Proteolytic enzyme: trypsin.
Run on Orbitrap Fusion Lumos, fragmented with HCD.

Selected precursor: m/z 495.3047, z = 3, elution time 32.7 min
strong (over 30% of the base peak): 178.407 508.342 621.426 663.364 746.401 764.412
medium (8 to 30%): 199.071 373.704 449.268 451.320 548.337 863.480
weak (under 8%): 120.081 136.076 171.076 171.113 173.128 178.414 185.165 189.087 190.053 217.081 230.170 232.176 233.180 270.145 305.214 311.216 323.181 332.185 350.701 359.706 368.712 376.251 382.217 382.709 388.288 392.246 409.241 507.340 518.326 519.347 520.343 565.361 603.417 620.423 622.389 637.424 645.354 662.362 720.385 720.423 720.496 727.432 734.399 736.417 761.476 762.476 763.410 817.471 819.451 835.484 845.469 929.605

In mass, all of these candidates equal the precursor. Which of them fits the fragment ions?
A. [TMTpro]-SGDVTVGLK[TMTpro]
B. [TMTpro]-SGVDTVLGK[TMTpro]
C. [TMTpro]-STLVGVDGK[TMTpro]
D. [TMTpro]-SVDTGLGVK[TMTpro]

B
b and y ions that find a matching peak: 10 for A, 12 for B, 4 for C and 4 for D.

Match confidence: 99%
Peak identities: 171.113 -> internal LG; 189.087 -> internal DT-CO; 199.071 -> internal DT-H2O; 217.081 -> internal DT; 305.214 -> intact tag; 311.216 -> y3 2+; 392.246 -> b1; 449.268 -> b2; 451.320 -> y1; 508.342 -> y2; 518.326 -> y7 2+; 520.343 -> a3; 548.337 -> b3; 603.417 -> y3-H2O; 621.426 -> y3; 645.354 -> b4-H2O; 663.364 -> b4; 720.496 -> y4; 736.417 -> a5; 746.401 -> b5-H2O; 764.412 -> b5; 835.484 -> a6; 845.469 -> b6-H2O; 863.480 -> b6